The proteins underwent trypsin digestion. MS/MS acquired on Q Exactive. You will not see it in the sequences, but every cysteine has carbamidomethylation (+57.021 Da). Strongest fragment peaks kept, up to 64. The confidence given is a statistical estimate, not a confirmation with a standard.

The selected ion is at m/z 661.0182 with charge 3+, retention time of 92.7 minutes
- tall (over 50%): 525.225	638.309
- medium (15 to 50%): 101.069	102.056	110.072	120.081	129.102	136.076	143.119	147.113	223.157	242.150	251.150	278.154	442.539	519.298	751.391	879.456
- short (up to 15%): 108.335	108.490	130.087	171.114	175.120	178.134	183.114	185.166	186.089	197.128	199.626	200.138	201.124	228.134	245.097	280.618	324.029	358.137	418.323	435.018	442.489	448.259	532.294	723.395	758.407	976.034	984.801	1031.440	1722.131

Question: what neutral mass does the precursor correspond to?
Multiplying (m/z − 1.00728) by 3 gives a neutral mass of 1980.033 Da.

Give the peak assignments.
147.11: y1 +K
278.15: y2 +M
448.26: y4 +AV
519.30: y5 +A
251.15: b2 +HL
525.23: b4 +CN
638.31: b5 +L
751.39: b6 +L
879.46: b7 +Q
129.10: y1-H2O
130.09: y1-NH3
223.16: a2
723.40: a6
143.12: internal-AV-CO
171.11: internal-AV
186.09: internal-NA
200.14: internal-NL-CO
228.13: internal-NL
242.15: internal-LQ
358.14: internal-NAGD
110.07: imm(H)

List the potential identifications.
HLCNLLQINAGDIAAVMK (confidence 0.99)